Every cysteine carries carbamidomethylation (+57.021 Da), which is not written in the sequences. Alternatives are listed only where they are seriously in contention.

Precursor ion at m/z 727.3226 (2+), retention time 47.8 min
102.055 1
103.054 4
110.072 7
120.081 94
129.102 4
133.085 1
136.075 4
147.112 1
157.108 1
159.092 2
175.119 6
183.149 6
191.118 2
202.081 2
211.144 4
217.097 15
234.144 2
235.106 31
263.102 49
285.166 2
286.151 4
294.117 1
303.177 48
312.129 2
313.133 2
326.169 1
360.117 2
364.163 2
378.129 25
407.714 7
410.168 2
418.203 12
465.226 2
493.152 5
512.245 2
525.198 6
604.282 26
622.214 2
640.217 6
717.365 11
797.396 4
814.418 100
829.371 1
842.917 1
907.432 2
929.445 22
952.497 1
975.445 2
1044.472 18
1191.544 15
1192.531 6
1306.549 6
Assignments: {"imm(F)": 120.081, "y1-H2O": 157.108, "imm(W)": 159.092, "y1": 175.119, "internal PI-CO": 183.149, "internal PI": 211.144, "a2": 235.106, "b2": 263.102, "y2-H2O": 285.166, "y2-NH3": 286.151, "y2": 303.177, "internal DPI": 326.169, "internal DFD": 378.129, "y6++": 407.714, "b3": 410.168, "y3": 418.203, "y7++": 465.226, "internal DFDD": 493.152, "internal DPIW": 512.245, "b4": 525.198, "y4": 604.282, "b5-H2O": 622.214, "b5": 640.217, "y5": 717.365, "y6-NH3": 797.396, "y6": 814.418, "y7": 929.445, "y8": 1044.472, "y9": 1191.544}
Sequences that fit: {"FDFDDPIWDQR": "confident"}
Molecular formula: C67H88N16O21
Error: -0.2 ppm
Matched intensity: 88%
Protein: Sidoreflexin (NEZAVI_LOCUS8907, A0A9P0MQY5)
Species: Nezara viridula
Order not fixed by the main ion series: F1-D2

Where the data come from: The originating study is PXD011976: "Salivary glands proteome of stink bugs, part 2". Sample: Nezara viridula. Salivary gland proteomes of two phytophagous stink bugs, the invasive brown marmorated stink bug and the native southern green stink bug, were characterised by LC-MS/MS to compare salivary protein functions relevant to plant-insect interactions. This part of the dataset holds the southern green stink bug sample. Salivary glands from four mature females dissected, crushed and sonicated in extraction buffer; reduced, alkylated, cleaned up with a 2D Clean-Up Kit, digested in solution with trypsin; LC-MS/MS on Q Exactive Plus, positive ion mode. Conditions of this sample: material: salivary glands; sex and stage: mature female; extract: soluble protein extract, trypsin digest. The protease used was trypsin. Acquired on Q Exactive Plus.